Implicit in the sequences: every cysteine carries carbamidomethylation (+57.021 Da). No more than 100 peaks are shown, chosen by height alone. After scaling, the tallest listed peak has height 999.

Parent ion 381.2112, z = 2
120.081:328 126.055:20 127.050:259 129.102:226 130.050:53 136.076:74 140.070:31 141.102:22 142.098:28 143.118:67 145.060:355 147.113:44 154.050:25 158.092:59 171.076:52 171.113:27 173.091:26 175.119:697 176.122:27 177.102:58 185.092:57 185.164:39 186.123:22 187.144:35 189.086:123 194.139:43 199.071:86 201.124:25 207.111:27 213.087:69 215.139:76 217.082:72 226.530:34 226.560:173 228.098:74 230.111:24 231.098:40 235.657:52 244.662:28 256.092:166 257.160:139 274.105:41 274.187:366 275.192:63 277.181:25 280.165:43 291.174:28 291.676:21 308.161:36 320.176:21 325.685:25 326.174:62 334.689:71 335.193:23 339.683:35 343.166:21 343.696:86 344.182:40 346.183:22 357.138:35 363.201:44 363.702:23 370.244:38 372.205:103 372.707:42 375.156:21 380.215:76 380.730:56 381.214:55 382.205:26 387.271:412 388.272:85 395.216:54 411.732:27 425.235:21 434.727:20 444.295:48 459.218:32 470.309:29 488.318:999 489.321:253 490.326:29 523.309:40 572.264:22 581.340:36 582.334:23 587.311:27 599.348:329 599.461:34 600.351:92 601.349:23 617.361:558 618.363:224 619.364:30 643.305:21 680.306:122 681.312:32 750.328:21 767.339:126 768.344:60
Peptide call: GSETLVR
P(correct): 98%
Elemental formula: C31H56N10O12; Explained intensity: 66%; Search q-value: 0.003; Protein: 8-amino-7-ketopelargonate synthase (Ferpe_1636, H9UDV1); Residues: 254-260; Organism: Fervidobacterium pennivorans; Measured neutral mass: 760.408 Da; Stretches of unproven order: G1-S2
Marked peaks: b2-H2O = 127.050 | b2 = 145.060 | y1-NH3 = 158.092 | y1 = 175.119 | y1 isotope = 176.122 | internal TL-CO = 187.144 | internal SE-CO = 189.086 | internal SE-H2O = 199.071 | internal ET-H2O = 213.087 | internal TL = 215.139 | internal SE = 217.082 | internal ET = 231.098 | y4-H2O(2+) = 235.657 | y4(2+) = 244.662 | b3-H2O = 256.092 | y2-NH3 = 257.160 | b3 = 274.105 | y2 = 274.187 | y2 isotope = 275.192 | y6-H2O(2+) = 343.696 | internal ETL = 344.182 | b4-H2O = 357.138 | y3-NH3 = 370.244 | prec-H2O(2+) = 372.205 | prec-H2O(2+) isotope = 372.707 | y3 = 387.271 | y3 isotope = 388.272 | y4-H2O = 470.309 | y4 = 488.318 | y4 isotope = 489.321 | y4 2nd isotope = 490.326 | y5-H2O = 599.348 | y5-H2O isotope = 600.351 | y5 = 617.361 | y5 isotope = 618.363 | y5 2nd isotope = 619.364

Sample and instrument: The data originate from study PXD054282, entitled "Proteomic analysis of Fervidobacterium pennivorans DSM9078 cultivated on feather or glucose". The material is from Fervidobacterium pennivorans DSM 9078. Experimental condition: strain: DSM 9078; genome: CP003260. The peptides come from proteins digested with trypsin. Note that the instrument was Orbitrap Exploris 480.